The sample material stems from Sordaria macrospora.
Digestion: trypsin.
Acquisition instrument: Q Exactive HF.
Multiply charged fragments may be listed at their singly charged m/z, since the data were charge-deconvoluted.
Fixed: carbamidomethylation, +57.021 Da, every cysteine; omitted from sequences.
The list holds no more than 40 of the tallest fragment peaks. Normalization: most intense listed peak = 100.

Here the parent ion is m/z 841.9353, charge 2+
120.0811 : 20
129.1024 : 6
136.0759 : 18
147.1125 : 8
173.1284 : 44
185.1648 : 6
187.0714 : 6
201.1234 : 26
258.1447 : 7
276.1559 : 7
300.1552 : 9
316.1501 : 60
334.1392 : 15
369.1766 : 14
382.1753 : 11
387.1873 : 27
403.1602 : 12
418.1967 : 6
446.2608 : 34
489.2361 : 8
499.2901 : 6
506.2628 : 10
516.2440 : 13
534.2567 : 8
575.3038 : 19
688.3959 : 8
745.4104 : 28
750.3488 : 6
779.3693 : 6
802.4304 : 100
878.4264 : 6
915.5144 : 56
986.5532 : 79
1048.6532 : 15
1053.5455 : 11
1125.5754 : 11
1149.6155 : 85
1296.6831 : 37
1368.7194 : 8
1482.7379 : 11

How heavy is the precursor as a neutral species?
The neutral mass is 1681.856 Da, from (m/z − 1.00728) × 2.

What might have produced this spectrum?
* SLDAFYALGGLEGLEK	very strong

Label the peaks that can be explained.
147.1125 -> y1, 276.1559 -> y2, 446.2608 -> y4, 575.3038 -> y5, 745.4104 -> y7, 802.4304 -> y8, 915.5144 -> y9, 986.5532 -> y10, 1149.6155 -> y11, 1296.6831 -> y12, 1482.7379 -> y14, 201.1234 -> b2, 316.1501 -> b3, 387.1873 -> b4, 534.2567 -> b5, 129.1024 -> y1-H2O, 258.1447 -> y2-H2O, 369.1766 -> b4-H2O, 516.2440 -> b5-H2O, 750.3488 -> b7-H2O, 173.1284 -> a2, 506.2628 -> a5, 187.0714 -> internal-DA, 300.1552 -> internal-LDA, 334.1392 -> internal-DAF, 382.1753 -> internal-AFY, 120.0811 -> Imm-F, 136.0759 -> Imm-Y

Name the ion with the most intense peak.
That's y8 at m/z 802.4304, in other words the last 8 residues (GGLEGLEK), charge 1+.

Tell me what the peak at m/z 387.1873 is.
The m/z 387.1873 peak is b4, meaning the first 4 residues (SLDA), charge 1+.

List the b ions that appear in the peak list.
b2, b3, b4 and b5.